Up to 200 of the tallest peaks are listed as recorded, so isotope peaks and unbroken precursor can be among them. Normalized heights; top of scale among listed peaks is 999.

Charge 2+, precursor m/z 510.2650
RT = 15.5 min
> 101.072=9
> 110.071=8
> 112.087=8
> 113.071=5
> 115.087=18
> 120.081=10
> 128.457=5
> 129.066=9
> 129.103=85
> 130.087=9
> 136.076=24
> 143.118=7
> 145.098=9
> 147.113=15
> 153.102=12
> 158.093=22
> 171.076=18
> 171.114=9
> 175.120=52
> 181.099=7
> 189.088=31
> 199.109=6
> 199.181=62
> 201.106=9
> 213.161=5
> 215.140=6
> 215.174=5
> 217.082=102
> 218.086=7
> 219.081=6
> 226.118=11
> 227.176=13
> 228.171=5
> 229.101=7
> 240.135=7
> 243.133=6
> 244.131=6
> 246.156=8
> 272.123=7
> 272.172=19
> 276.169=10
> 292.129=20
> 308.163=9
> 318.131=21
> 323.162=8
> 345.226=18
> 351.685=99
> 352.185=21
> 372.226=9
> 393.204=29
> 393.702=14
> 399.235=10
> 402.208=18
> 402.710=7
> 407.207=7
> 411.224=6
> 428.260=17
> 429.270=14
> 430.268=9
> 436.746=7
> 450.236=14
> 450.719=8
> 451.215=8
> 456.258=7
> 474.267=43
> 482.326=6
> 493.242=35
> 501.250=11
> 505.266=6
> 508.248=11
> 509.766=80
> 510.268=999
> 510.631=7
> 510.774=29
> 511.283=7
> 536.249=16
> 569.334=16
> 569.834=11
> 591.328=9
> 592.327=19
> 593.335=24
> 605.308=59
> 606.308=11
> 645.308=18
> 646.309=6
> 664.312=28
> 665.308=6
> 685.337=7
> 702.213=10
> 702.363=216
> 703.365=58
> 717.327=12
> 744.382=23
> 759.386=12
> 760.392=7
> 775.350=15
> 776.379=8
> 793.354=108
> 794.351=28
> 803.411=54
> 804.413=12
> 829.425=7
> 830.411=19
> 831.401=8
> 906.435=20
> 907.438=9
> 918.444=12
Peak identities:
- y1 +R, 175.120
- y2 +T, 276.169
- y3 +M, 407.207
- y4 +E, 536.249
- y5 +Q, 664.312
- y6 +E, 793.354
- y7 +I, 906.435
- b2 +LI, 227.176
- y1-NH3, 158.093
- y6-H2O, 775.350
- a2, 199.181
- parent++, 510.268
- imm. Q, 101.072
- imm. R-NH3, 112.087
- parent++ isotope, 510.774
- y6 isotope, 794.351
- y7 isotope, 907.438
Call: LIEQEMTR (high)
Precursor error: +3.6 ppm
Matched intensity: 45%
Bonds covered: 7 of 7
From protein: Tryptophan synthase beta chain (trpB, A0A1M6HEH4)
Cleavage: one end was not made by the enzyme
Residues whose order the peaks leave open: none

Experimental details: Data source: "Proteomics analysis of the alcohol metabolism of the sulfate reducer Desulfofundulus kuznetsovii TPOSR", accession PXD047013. The biological source of the sample is Desulfofundulus sp. TPOSR. Sample details: strain: TPOSR (DSM 110707); genome: GCF_011393055.1; material: cells; treatment: lactate (20 mM) as electron donor; time: mid-exponential phase. Proteins were proteolysed with trypsin. Instrument and fragmentation method: Orbitrap Exploris 480, HCD.